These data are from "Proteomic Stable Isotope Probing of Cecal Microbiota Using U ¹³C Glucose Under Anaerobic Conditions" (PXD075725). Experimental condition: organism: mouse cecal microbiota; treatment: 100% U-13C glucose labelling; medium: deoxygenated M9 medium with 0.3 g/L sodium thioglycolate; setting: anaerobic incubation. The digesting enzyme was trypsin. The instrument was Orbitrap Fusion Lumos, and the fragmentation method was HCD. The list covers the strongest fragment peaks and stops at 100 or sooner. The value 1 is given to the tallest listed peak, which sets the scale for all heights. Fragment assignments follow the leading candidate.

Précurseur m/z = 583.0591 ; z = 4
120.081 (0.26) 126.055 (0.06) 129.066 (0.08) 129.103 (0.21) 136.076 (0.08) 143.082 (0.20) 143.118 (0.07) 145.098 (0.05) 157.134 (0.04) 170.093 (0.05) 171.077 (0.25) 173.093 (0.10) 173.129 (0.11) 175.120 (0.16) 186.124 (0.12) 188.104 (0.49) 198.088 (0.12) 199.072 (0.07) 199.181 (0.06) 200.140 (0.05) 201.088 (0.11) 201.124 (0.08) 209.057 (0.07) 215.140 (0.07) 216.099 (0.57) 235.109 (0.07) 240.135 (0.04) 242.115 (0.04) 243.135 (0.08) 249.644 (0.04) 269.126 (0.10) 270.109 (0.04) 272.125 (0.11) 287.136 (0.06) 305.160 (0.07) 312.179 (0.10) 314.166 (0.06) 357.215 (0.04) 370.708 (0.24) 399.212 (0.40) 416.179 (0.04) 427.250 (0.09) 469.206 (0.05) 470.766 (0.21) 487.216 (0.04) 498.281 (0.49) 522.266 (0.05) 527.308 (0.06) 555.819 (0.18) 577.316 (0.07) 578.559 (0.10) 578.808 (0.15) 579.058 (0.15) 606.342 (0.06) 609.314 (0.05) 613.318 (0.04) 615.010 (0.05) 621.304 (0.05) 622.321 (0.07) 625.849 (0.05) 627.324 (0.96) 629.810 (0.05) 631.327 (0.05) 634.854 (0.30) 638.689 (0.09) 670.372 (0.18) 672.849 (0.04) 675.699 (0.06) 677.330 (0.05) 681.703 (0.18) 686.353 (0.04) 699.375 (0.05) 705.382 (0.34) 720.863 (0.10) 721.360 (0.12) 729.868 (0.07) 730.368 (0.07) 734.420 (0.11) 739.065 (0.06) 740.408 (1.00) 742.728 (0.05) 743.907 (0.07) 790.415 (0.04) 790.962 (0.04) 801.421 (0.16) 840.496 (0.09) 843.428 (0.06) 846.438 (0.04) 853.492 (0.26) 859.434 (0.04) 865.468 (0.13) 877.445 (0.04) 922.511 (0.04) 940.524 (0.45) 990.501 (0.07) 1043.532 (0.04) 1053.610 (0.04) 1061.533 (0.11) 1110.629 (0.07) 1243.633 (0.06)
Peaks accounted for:
175.120  y1
312.179  y2
399.212  y3
498.281  y4
249.644  y4^2
627.324  y5
314.166  y5^2
740.408  y6
370.708  y6^2
853.492  y7
427.250  y7^2
940.524  y8
470.766  y8^2
1053.610  y9
527.308  y9^2
1110.629  y10
555.819  y10^2
606.342  y11^2
634.854  y12^2
670.372  y13^2
743.907  y14^2
801.421  y15^2
865.468  y16^2
577.316  y16^3
615.010  y17^3
638.689  y18^3
681.703  y19^3
705.382  y20^3
739.065  y21^3
216.099  b2
287.136  b3
416.179  b4
487.216  b5
843.428  b8
990.501  b9
1061.533  b10
609.314  y5-H2O
305.160  y5-H2O^2
922.511  y8-H2O
625.849  y12-H2O^2
198.088  b2-H2O
199.072  b2-NH3
269.126  b3-H2O
270.109  b3-NH3
469.206  b5-H2O
522.266  b10-H2O^2
629.810  b13-H2O^2
686.353  b14-H2O^2
729.868  b15-H2O^2
188.104  a2
578.559  p-H2O^4
578.808  p-NH3^4
129.066  int. AG
145.098  int. TA-CO
173.093  int. TA
173.129  int. LS-CO
201.088  int. AE
201.124  int. LS
215.140  int. LE-CO
243.135  int. LE
272.125  int. AEA
357.215  int. IKD
120.081  imm F
579.058  p-NH3^4 13C
730.368  b15-H2O^2 13C
First choice: NTAEAIKDFAGTGLSILEVSHR
Assignment confidence: 99%
Competing matches: nothing close
PTMs: none; Formula: C101H165N29O34; Precursor error: -0.0 ppm; Intensity explained: 80%; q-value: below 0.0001